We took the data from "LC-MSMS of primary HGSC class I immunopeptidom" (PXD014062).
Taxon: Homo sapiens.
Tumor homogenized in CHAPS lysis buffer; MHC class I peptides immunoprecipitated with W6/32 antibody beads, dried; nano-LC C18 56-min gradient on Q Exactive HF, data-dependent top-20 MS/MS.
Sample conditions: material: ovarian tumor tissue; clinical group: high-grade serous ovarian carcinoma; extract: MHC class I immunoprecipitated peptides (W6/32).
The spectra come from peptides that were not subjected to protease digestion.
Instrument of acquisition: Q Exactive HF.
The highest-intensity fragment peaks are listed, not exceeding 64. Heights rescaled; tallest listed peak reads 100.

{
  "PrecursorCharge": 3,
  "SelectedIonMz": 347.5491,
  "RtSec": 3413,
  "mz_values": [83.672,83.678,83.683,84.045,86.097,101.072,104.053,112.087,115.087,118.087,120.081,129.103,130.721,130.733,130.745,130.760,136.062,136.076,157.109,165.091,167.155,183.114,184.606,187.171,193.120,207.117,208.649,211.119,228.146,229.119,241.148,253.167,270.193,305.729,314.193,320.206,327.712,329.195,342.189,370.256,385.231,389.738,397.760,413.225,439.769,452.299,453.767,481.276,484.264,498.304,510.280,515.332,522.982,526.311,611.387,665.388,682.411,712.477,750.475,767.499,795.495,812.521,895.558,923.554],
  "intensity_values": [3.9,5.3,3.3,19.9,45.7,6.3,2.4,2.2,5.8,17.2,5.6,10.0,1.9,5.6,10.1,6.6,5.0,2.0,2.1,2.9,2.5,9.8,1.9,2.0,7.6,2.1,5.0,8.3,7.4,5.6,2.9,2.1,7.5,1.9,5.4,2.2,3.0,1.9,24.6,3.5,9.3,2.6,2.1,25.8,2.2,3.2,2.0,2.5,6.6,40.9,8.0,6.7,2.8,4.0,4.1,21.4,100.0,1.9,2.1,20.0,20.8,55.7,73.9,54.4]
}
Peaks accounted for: y1 (118.087), y4 (515.332), b2 (228.146), b3 (342.189), b4 (413.225), b4(2+) (207.117), b5 (526.311), b6 (682.411), b7 (795.495), b8 (923.554), y2-NH3 (229.119), y4-NH3 (498.304), y5-NH3 (611.387), b2-NH3 (211.119), b6-NH3 (665.388), b7-NH3(2+) (389.738), b8-NH3(2+) (453.767), a3 (314.193), a4 (385.231), a7 (767.499), a8 (895.558), internal-LR (270.193), immonium Q-NH3 (84.045), immonium L/I (86.097), immonium Q (101.072), immonium R-NH3 (112.087)
Proposed sequence: ARNALRLQV (0.99)
Modifications: none
Molecular formula: C44H81N17O12
Calculated mass: 1039.6251 Da
Precursor error: +0.4 ppm
Cleavages seen: 7 of 8
Organism: Homo sapiens
Precursor neutral mass: 1039.625 Da
Order not fixed by the main ion series: A1-R2